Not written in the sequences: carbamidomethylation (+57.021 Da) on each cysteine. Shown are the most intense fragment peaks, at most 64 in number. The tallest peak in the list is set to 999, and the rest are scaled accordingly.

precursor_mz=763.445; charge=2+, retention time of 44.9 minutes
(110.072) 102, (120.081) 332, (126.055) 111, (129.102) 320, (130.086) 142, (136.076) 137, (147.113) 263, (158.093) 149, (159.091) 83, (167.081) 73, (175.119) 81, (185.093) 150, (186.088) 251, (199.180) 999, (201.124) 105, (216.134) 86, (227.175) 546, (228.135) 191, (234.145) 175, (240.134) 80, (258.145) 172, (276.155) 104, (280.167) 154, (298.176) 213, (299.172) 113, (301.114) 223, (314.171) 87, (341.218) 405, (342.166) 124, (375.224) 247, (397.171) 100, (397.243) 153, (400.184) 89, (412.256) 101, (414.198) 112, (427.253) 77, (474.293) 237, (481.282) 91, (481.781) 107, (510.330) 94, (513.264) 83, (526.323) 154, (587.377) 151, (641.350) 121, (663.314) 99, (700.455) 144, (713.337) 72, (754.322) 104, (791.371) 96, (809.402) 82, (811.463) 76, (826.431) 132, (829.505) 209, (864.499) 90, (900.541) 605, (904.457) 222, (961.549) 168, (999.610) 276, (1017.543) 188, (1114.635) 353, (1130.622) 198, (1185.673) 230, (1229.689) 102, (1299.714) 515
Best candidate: ILNADVAELLVVEK
Conf.: 0.99
Close rivals: none
Share of listed intensity explained: 65%
Cleavages seen: 12 of 13
From protein: Dimethyladenosine transferase 1, mitochondrial (TFB1M, Q8WVM0)
Residues: 73-86
Measured neutral mass: 1524.875 Da
Stretches of unproven order: none
Annotated peaks:
129.102 → y1-H2O
130.086 → y1-NH3
147.113 → y1
158.093 → int(NA-CO)
186.088 → int(NA)
199.180 → a2
227.175 → b2
228.135 → int(LN)
258.145 → y2-H2O
276.155 → y2
299.172 → int(LNA)
301.114 → int(NAD)
314.171 → int(AEL)
341.218 → b3
375.224 → y3
400.184 → int(NADV)
412.256 → b4
414.198 → int(LNAD)
427.253 → int(AELL)
474.293 → y4
587.377 → y5
641.350 → y12-H2O++
700.455 → y6
809.402 → b8-NH3
826.431 → b8
829.505 → y7
900.541 → y8
999.610 → y9
1114.635 → y10
1185.673 → y11
1299.714 → y12

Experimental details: The analysed material came from Homo sapiens. The sample: run type: fraction series; strain: Hep3B; material: cells; health: hepatocellular carcinoma; method: Q Exactive, data-dependent LC-MS/MS; fraction: fraction 10. The fragments were produced by HCD.